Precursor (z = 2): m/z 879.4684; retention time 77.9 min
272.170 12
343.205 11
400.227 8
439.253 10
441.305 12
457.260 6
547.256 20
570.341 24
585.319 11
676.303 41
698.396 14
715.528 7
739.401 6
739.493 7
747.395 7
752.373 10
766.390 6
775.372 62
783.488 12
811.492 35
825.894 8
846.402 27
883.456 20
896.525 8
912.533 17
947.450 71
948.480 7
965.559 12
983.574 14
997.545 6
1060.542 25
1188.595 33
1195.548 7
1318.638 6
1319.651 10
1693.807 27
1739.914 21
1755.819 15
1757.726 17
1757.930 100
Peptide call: LLTLEQLTAVEM(ox)GAPR (confidence 99%)
Chemical formula: C76H132N20O25S
Bond coverage: 12 of 15
Species: Bos taurus
Stretches of unproven order: T3-L4, P15-R16
Marked peaks: 272.170 is y2+, 343.205 is y3+, 400.227 is y4+, 547.256 is y5+, 676.303 is y6+, 775.372 is y7+, 846.402 is y8+, 947.450 is y9+, 1060.542 is y10+, 1188.595 is y11+, 766.390 is y14++, 441.305 is b4+, 570.341 is b5+, 698.396 is b6+, 811.492 is b7+, 912.533 is b8+, 983.574 is b9+, 883.456 is y9-CH4SO+, 965.559 is b9-H2O+, 783.488 is a7+, 1757.930 is precursor+, 457.260 is internal-LTLE

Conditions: The sample analysed here came from Bos taurus. The peptides come from proteins digested with trypsin. Acquired on timsTOF Pro.